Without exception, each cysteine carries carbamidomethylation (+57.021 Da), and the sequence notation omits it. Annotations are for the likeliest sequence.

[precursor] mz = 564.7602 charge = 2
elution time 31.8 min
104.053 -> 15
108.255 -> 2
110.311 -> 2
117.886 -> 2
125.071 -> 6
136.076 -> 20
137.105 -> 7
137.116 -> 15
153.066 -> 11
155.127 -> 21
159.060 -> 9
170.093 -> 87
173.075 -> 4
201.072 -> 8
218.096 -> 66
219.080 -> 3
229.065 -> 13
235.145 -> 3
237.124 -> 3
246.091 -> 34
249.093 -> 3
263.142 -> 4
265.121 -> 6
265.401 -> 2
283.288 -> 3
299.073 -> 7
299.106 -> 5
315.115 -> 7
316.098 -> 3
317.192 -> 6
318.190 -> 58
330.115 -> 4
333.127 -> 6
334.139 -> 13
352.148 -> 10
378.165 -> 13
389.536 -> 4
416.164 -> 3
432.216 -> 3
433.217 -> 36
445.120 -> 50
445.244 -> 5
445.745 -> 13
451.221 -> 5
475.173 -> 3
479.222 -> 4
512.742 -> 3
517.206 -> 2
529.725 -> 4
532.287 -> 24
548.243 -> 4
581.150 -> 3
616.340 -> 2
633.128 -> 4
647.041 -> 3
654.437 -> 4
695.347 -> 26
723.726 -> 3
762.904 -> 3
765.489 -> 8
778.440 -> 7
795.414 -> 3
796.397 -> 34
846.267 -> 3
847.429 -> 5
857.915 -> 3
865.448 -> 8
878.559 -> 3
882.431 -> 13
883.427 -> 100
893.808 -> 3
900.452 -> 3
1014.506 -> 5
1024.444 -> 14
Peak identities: y(1) = 155.127; y(2) = 318.190; y(3) = 433.217; y(4) = 532.287; y(5) = 695.347; y(6) = 796.397; y(7) = 883.427; b(2) = 246.091; b(3) = 333.127; y(1)-H2O = 137.116; b(2)-NH3 = 229.065; b(3)-H2O = 315.115; b(3)-NH3 = 316.098; b(4)-H2O = 416.164; a(2) = 218.096; MS-H2O internal = 201.072; MS internal = 219.080; TY-CO internal = 237.124; TY internal = 265.121; STY-H2O internal = 334.139; STY internal = 352.148; YVD internal = 378.165; STYV internal = 451.221; imm. M = 104.053; imm. Y = 136.076
Peptide: NMSTYVDYK[Label:13C(6)15N(2)]
ID confidence: high
Formula: C43[13C]6H73N9[15N]2O17S | Calculated mass: 1127.5049 Da | Error: +0.9 ppm | Share of listed intensity explained: 60% | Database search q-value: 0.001 | Residues whose order the peaks leave open: N1-M2

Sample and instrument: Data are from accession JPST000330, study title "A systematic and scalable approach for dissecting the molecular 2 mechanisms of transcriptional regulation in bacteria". Taxon: Escherichia coli. Proteolytic enzyme: trypsin. Fragment spectra were generated by HCD and measured on LTQ Orbitrap Elite.